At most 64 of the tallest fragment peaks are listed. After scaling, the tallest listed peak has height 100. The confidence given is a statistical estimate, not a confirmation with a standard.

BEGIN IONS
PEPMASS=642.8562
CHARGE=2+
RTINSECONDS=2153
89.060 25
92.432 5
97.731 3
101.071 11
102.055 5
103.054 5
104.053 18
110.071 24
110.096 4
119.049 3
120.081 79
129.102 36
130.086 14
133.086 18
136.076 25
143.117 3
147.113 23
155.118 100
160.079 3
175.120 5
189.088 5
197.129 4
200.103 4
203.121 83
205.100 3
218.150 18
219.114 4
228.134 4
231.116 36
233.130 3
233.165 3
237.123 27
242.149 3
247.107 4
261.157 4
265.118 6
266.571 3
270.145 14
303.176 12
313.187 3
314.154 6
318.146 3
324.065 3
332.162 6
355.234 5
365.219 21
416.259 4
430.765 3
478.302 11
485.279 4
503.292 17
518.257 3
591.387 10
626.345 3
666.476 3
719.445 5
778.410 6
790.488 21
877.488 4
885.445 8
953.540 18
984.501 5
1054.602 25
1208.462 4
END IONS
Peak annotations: 101.071 (immonium Q), 104.053 (immonium M), 120.081 (immonium F), 129.102 (y_1-H2O), 130.086 (y_1-NH3), 136.076 (immonium Y), 147.113 (y_1), 200.103 (internal AQ), 203.121 (a_2), 218.150 (y_2), 219.114 (internal FA), 231.116 (b_2), 237.123 (internal TY-CO), 242.149 (internal QL), 247.107 (internal TY-H2O), 265.118 (internal TY), 313.187 (internal AQL), 314.154 (b_3-H2O), 332.162 (b_3), 355.234 (internal QLL), 365.219 (y_3), 478.302 (y_4), 591.387 (y_5), 719.445 (y_6), 790.488 (y_7), 953.540 (y_8), 1054.602 (y_9)
Leading candidate: VMTYAQLLFAK, confident
Elemental formula: C61H97N13O15S; Theoretical neutral mass: 1283.6948 Da; Matched intensity: 61%; Bonds covered: 9 of 10; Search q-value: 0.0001; Observed mass: 1283.698 Da

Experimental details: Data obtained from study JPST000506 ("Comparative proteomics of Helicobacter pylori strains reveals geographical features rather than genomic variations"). The sample: organism: Helicobacter pylori. Digestion of the proteins employed trypsin.